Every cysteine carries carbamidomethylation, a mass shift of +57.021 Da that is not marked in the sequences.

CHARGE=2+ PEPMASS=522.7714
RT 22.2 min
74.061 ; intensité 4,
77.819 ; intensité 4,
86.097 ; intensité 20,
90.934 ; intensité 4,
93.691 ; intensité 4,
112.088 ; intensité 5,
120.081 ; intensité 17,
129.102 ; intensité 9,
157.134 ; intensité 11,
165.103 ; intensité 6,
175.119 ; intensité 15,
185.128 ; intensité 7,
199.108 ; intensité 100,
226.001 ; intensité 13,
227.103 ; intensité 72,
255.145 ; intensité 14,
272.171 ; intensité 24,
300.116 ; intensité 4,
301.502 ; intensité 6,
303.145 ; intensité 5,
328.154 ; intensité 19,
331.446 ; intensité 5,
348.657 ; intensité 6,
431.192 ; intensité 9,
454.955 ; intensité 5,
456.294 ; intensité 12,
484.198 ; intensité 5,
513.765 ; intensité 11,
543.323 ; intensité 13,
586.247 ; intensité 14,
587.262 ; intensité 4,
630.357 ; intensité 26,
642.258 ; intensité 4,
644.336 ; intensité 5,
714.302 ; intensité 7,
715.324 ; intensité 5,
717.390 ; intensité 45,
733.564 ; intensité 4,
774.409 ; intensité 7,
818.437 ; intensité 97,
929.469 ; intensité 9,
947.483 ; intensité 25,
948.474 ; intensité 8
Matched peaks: 175.119 -> y1+ +R, 272.171 -> y2+ +P, 456.294 -> y4+ +AL, 543.323 -> y5+ +S, 630.357 -> y6+ +S, 717.390 -> y7+ +S, 818.437 -> y8+ +T, 947.483 -> y9+ +E, 227.103 -> b2+ +PE, 328.154 -> b3+ +T, 255.145 -> y2-NH3+, 929.469 -> y9-H2O+, 484.198 -> b5-H2O+, 199.108 -> a2+, 513.765 -> prec-H2O++, 157.134 -> internal AL-CO, 185.128 -> internal AL, 74.061 -> immonium T, 86.097 -> immonium L/I, 112.088 -> immonium R-NH3
Peptide call: PETSSSALPR (confidence 0.99)
Calculated mass: 1043.5247 Da
Share of listed intensity explained: 77%
Bonds covered: 8 of 9
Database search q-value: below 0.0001
Protein match: DUF885 domain-containing protein (OGH68_04940, A0ABY6I1W2)
Species: Streptomyces peucetius

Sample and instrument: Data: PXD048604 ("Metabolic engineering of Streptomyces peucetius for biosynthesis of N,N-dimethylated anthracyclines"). Sample organism: Streptomyces peucetius subsp. caesius. Enzymatic digestion was performed using trypsin. MS2 spectra: HCD, acquired on Q Exactive HF.